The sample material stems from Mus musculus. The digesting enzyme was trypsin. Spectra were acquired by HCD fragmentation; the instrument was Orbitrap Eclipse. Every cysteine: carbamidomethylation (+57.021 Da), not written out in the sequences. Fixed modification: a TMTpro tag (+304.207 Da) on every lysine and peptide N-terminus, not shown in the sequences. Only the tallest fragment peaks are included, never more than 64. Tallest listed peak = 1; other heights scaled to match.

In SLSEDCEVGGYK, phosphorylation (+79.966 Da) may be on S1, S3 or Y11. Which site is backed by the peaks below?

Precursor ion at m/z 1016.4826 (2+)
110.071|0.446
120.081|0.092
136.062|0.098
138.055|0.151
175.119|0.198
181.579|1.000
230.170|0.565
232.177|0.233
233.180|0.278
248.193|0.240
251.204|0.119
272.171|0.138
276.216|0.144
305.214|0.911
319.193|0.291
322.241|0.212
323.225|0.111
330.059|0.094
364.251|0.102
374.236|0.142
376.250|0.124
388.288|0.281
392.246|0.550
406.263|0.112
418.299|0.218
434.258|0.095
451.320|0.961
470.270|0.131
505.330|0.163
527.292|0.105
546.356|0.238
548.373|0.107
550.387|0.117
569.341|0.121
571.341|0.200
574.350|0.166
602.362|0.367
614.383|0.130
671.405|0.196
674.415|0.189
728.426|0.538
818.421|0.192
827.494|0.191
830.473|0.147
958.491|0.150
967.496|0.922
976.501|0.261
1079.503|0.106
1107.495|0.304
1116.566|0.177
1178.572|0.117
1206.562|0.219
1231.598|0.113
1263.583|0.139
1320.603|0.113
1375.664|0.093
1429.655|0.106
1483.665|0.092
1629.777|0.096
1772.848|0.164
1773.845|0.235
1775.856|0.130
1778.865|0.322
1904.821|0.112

The assignment to S3 agrees with b1 at 392.246 and b2 at 505.330, while the assignment to S1 does not. Evidence: y3 at 671.405, y4 at 728.426 and y5 at 827.494. Fits S3. Does not fit Y11. The site is S3, and the peptide is written SLS(ph)EDCEVGGYK.

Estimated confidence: very strong
Annotation:
305.214	intact tag
364.251	a1
392.246	b1
451.320	y1
505.330	b2
574.350	b3-98
614.383	y2
671.405	y3
728.426	y4
818.421	b5-98
827.494	y5
967.496	p-98^2
1107.495	b7-98
1116.566	y7
1206.562	b8-98
1231.598	y8
1263.583	b9-98
1320.603	b10-98
1429.655	y10-98
1483.665	b11-98